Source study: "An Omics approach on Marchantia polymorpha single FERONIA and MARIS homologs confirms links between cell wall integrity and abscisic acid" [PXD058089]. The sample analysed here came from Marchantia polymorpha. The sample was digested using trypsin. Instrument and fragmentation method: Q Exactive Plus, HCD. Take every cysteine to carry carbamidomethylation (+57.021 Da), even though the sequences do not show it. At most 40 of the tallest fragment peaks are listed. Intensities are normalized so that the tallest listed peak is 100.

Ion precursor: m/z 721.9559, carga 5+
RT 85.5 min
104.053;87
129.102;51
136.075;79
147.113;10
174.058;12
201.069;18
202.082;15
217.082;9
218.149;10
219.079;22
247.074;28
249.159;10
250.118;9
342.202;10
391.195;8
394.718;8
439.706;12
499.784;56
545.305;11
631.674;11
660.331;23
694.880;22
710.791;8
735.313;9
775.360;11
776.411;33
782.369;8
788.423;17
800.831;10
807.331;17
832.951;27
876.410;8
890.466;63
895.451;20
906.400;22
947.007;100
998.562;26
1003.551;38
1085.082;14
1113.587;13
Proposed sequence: MDGDKPYVTDNSNYIIDLYFKDPIKDANAAAK
Match confidence: 99%
Other candidates: none
Modified residues: none; Chemical formula: C161H245N39O53S; Theoretical neutral mass: 3604.7396 Da; Mass error: +1.0 ppm; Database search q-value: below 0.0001; Species: Marchantia polymorpha; Neutral mass: 3604.743 Da; Order not fixed by the main ion series: M1-D2, G3-Y7, T9-N13, F20-K21, P23-I24, A27-A30
Peaks accounted for: y(1) +K 147.113; y(2) +A 218.149; y(6) 545.305; y(7) +D 660.331; y(8) +K 788.423; y(8)^2 394.718; y(10) +PI 998.562; y(10)^2 499.784; y(11) +D 1113.587; y(13)^2 +FK 694.880; y(14)^2 +Y 776.411; y(15)^2 +L 832.951; y(16)^2 +D 890.466; y(17)^2 +I 947.007; y(17)^3 631.674; y(18)^2 +I 1003.551; y(19)^2 +Y 1085.082; b(2) +MD 247.074; b(7) 807.331; b(8) +V 906.400; b(14)^2 800.831; y(1)-H2O 129.102; b(13)-NH3^2 710.791; a(2) 219.079; int(NS) 202.082; int(TD) 217.082; int(IID) 342.202; int(NYI) 391.195; imm. M 104.053; imm. Y 136.075